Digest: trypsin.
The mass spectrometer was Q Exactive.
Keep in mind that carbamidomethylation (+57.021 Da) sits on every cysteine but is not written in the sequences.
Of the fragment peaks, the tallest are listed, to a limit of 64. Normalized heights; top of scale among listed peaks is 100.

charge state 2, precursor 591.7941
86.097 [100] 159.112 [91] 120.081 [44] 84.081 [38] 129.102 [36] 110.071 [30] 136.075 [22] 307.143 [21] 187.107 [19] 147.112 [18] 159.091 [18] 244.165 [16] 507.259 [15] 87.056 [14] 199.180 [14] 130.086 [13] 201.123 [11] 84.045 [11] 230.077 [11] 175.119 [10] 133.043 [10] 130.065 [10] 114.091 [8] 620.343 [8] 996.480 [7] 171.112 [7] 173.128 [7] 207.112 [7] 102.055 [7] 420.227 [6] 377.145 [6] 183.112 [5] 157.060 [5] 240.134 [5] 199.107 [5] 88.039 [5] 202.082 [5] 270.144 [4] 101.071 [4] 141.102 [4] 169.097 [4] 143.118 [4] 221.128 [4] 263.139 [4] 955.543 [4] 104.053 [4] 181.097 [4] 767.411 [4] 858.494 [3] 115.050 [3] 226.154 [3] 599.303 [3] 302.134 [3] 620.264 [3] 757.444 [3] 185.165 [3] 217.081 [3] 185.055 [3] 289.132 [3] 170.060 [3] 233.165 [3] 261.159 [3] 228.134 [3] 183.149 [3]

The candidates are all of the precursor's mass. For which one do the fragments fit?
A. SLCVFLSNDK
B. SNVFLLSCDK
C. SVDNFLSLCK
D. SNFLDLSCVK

It's C: SVDNFLSLCK.

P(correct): 99%
Fragment matches: y1 147.112; y2 307.143; y3 420.227; y4 507.259; y5 620.343; y6 767.411; y8 996.480; b2 187.107; b3 302.134; y1-H2O 129.102; y1-NH3 130.086; y2-H2O 289.132; b2-H2O 169.097; a2 159.112; LS-CO internal 173.128; LS-H2O internal 183.112; LS internal 201.123; DN-CO internal 202.082; DN internal 230.077; FL-CO internal 233.165; FL internal 261.159; DNF internal 377.145; imm(K-NH3) 84.081; imm(L/I) 86.097; imm(N) 87.056; imm(D) 88.039; imm(F) 120.081; imm(C(cam)) 133.043